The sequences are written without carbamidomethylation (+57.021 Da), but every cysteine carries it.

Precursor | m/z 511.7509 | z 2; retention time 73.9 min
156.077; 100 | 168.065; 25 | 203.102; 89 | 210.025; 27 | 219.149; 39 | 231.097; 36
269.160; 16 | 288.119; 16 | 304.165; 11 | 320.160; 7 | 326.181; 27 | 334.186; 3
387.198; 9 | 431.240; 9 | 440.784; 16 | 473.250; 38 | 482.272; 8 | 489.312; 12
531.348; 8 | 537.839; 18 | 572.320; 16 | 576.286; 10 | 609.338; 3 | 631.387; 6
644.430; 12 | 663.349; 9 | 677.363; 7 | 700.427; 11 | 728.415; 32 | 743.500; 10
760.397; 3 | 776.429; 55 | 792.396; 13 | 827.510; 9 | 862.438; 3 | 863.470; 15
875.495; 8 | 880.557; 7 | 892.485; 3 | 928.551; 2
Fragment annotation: 156.08 [y1], 269.16 [y2], 326.18 [y3], 473.25 [y4], 572.32 [y5], 792.40 [y7], 231.10 [b2], 288.12 [b3], 203.10 [a2], 304.17 [int. VFG], 320.16 [int. GYV]
Proposed peptide: TEGYVFGLH
Conf.: near certain
Mods: none; Formula: C48H67N11O14; Cleavages seen: 7 of 8; Source protein: Fetuin B (fetub, A0A1S3KK24); Position in protein: 50-58; Order not shown by the fragments: T1-E2

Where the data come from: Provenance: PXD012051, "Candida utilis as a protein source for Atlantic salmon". Species sampled: Salmo salar. Proteins were subjected to digestion with trypsin. Instrument | Q Exactive.